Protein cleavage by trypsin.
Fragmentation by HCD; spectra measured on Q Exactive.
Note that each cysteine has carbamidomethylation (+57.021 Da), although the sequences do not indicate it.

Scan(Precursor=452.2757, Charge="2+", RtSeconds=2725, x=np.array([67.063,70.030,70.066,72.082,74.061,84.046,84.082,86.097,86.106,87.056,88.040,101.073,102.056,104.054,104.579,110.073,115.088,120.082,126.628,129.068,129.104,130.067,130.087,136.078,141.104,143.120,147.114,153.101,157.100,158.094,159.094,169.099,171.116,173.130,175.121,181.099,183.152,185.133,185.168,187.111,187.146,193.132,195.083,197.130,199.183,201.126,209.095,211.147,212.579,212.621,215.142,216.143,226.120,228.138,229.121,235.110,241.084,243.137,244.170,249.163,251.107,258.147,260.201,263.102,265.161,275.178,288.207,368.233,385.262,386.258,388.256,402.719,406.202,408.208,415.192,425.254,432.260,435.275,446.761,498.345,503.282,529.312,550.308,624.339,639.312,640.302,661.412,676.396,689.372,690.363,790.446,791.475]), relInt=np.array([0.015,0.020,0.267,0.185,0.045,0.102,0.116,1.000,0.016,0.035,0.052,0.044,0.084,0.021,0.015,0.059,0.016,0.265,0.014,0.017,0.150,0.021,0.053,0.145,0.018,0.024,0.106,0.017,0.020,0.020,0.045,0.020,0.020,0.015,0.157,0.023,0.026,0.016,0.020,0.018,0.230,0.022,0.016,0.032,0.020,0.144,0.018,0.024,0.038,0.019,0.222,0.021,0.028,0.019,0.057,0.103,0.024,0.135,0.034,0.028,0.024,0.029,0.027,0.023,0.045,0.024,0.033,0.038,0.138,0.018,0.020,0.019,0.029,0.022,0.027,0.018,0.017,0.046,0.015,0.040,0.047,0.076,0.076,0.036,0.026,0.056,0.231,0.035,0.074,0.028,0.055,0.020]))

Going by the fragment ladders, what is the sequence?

The precursor sits at m/z 452.2757 with charge 2+, so the neutral mass is 902.537 Da.

y ladder (C-terminus first), start = water + proton (19.018):
y1 175.121: +156.103 = R
y2 288.207: +113.086 = L/I
y3 385.262: +97.055 = P
y4 498.345: +113.083 = L/I
y5 661.412: +163.067 = Y
Gap from the last y ion to MH+: 242.13 = maybe E + L/I, or K + N; order not shown

Reading from the N-terminal end, the b series starts at a proton (1.007):
b2 243.137: +242.130 = maybe E + L/I, or K + N; order not shown
b3 406.202: +163.065 = Y

Combined: [242.130 Da]YLPLR. These steps give only the mass of each gap. L = Leu or Ile.

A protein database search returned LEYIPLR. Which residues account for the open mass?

242.130 = LE (calculated 242.127)
Whole peptide: calculated 902.523 Da, measured 902.537.

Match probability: 98%
Ions assigned: imm. P at 70.066; imm. E-H2O at 84.046; imm. L/I at 86.097; imm. E at 102.056; imm. Y at 136.078; y1-NH3 at 158.094; y1 at 175.121; IP-CO internal at 183.152; IP internal at 211.147; a2 at 215.142; b2 at 243.137; y2 at 288.207; y3-NH3 at 368.233; y3 at 385.262; b3 at 406.202; y4 at 498.345; y5 at 661.412